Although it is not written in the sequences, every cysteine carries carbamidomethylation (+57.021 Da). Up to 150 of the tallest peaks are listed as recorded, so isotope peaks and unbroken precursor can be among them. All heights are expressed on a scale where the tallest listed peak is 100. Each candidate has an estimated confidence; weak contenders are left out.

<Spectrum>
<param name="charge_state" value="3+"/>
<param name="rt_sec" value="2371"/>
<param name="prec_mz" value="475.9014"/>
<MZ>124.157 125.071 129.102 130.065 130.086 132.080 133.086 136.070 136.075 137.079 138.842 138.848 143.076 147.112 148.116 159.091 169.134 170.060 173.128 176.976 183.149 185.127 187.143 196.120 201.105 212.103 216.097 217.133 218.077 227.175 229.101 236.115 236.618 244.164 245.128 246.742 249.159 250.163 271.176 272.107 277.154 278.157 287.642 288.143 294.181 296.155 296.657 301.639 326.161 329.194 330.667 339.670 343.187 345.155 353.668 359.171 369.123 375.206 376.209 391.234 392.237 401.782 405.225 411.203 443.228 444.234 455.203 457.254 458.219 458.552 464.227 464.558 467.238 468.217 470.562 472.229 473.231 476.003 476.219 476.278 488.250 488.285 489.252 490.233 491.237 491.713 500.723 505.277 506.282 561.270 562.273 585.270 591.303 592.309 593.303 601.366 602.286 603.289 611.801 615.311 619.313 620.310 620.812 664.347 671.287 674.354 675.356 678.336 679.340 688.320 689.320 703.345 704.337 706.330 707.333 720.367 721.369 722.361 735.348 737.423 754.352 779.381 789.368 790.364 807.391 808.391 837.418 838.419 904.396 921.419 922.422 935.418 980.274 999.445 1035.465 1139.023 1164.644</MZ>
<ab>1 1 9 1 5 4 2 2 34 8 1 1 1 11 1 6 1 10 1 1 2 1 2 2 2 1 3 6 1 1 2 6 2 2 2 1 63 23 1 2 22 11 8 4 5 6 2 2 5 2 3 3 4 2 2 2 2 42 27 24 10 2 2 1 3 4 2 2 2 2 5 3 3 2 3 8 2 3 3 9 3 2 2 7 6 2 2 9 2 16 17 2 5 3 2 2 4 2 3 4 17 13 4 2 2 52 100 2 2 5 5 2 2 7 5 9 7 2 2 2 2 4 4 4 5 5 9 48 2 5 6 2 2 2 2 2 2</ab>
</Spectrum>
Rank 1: WREFSTNNPFK
Assignment confidence: very high
Mods: none
Error: -0.9 ppm
Share of listed intensity explained: 24%
Bonds covered: 8 of 10
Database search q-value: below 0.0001
Source protein: Chromodomain-helicase-DNA-binding protein 4 (CHD4, Q14839)
Location: 209-219
Taxon: Homo sapiens
Precursor neutral mass: 1424.682 Da
Assignments: y1-H2O (129.102), y1-NH3 (130.086), y1 (147.112), y1 iso1 (148.116), imm W (159.091), y3++ (196.120), y2-NH3 (277.154), y2 (294.181), b4-NH3++ (301.639), b2-NH3 (326.161), b2 (343.187), b5-NH3++ (345.155), b5++ (353.668), NPF internal (359.171), y3 (391.234), y3 iso1 (392.237), a3 (444.234), b3-NH3 (455.203), b3 (472.229), b3 iso1 (473.231), y4-NH3 (488.250), y4-NH3 iso1 (489.252), y4 (505.277), y4 iso1 (506.282), y10-NH3++ (611.801), y5 (619.313), a5 (678.336), b5-H2O (688.320), b5-H2O iso1 (689.320), y6-NH3 (703.345), b5 (706.330), b5 iso1 (707.333), y6 (720.367), y6 iso1 (721.369), b6-H2O (789.368), b6-H2O iso1 (790.364), b7-NH3 (904.396), b7 (921.419), b8 (1035.465)
Probably mixed in: LYLADPMK, 2+, precursor 475.75. Ions: y3 (375.206), y4 (490.233), y5 (561.270), y6 (674.354), y7 (837.418)

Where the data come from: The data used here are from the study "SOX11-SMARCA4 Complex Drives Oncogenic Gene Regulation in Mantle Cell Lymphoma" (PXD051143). Sample source (organism): Homo sapiens. Experimental condition: strain: JVM2; material: nuclear protein extract; genotype: BioID2-SOX11 fusion; treatment: doxycycline 0.1 ug/mL and biotin 50 uM; time: 24 h; extract: streptavidin pull-down of biotinylated proteins. The peptides come from proteins digested with trypsin. Spectra were acquired by HCD fragmentation; the instrument was Orbitrap Fusion Lumos.